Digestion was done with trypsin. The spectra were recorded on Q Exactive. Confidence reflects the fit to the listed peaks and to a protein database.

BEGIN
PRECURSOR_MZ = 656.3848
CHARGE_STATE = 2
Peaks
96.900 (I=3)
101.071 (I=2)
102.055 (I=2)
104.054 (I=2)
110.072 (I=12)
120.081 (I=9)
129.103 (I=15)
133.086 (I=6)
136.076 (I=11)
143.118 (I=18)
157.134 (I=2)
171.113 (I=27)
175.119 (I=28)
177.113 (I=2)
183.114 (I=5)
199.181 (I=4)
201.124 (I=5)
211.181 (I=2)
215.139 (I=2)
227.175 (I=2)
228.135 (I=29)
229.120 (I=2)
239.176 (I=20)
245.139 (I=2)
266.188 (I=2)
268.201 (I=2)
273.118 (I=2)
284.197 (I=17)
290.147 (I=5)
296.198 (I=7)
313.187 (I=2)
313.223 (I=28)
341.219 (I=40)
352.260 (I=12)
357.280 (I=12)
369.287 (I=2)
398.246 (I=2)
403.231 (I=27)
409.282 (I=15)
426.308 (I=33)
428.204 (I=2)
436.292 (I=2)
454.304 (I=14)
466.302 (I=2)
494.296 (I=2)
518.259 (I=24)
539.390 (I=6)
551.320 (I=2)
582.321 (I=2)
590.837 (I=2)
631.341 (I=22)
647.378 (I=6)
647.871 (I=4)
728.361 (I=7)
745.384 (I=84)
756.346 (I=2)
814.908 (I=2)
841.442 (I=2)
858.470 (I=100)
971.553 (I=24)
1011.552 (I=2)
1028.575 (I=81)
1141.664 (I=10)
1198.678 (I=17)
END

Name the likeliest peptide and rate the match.
LGLGLLNLDLDR - almost certain, 99%

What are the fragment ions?
y(7)+: 858.470
y(6)+: 745.384
y(9)+: 1028.575
b(4)+: 341.219
a(5)+: 426.308
internal LN: 228.135
y(1)+: 175.119
a(4)+: 313.223
b(2)+: 171.113
y(3)+: 403.231
y(4)+: 518.259
y(8)+: 971.553
y(5)+: 631.341
a(2)+: 143.118
y(11)+: 1198.678
b(3)+: 284.197
b(5)+: 454.304
y(10)+: 1141.664
y(6)-NH3+: 728.361
precursor-H2O++: 647.378
internal LD-CO: 201.124
y(2)+: 290.147
precursor-NH3++: 647.871
internal LL-CO: 199.181
y(7)-NH3+: 841.442
internal LD: 229.120
y(11)-H2O++: 590.837
internal LL: 227.175
b(5)-H2O+: 436.292
y(9)-NH3+: 1011.552
b(3)-H2O+: 266.188
y(2)-NH3+: 273.118

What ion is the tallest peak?
What appears at m/z 858.470 is y(7)+, namely the last 7 residues (LNLDLDR), charge 1+.

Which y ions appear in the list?
y1, y2, y3, y4, y5, y6, y7, y8, y9, y10 and y11.